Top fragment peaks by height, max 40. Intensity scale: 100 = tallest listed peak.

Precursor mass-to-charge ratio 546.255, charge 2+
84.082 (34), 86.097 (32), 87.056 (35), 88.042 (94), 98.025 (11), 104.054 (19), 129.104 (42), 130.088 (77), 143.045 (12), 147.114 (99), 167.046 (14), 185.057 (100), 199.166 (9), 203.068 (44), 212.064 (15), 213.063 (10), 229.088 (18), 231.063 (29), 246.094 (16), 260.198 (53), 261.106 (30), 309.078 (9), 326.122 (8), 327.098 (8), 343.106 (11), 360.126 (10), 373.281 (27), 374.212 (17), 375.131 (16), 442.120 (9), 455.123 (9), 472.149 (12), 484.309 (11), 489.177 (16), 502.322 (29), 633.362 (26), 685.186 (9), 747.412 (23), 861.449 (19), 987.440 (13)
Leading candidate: DDNNMEIIK (99%)
PTMs: none; Chemical formula: C44H74N12O18S; Calculated monoisotopic mass: 1090.4965 Da; Share of listed intensity explained: 72%; Protein: Multiple inositol polyphosphate phosphatase 1 (100578307, A0A7M7G9X0); Organism: Apis mellifera; Precursor neutral mass: 1090.495 Da; Order taken from the database: none
Matched peaks:
84.082 34 immonium K-NH3
86.097 32 immonium L/I
87.056 35 immonium N
88.042 94 a1
98.025 11 ?
104.054 19 immonium M
129.104 42 y1-H2O
130.088 77 y1-NH3
143.045 12 ?
147.114 99 y1
167.046 14 ?
185.057 100 ?
199.166 9 ?
203.068 44 a2
212.064 15 ?
213.063 10 ?
229.088 18 ?
231.063 29 b2
246.094 16 internal-NM
260.198 53 y2
261.106 30 ?
309.078 9 ?
326.122 8 ?
327.098 8 b3-H2O
343.106 11 ?
360.126 10 ?
373.281 27 y3
374.212 17 y6++
375.131 16 internal-NME
442.120 9 b4-NH3
455.123 9 ?
472.149 12 ?
484.309 11 y4-H2O
489.177 16 internal-NNME
502.322 29 y4
633.362 26 y5
685.186 9 ?
747.412 23 y6
861.449 19 y7
987.440 13 ?

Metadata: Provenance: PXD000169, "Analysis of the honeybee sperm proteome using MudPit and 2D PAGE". The biological material was derived from Apis mellifera. The proteins had been digested by trypsin.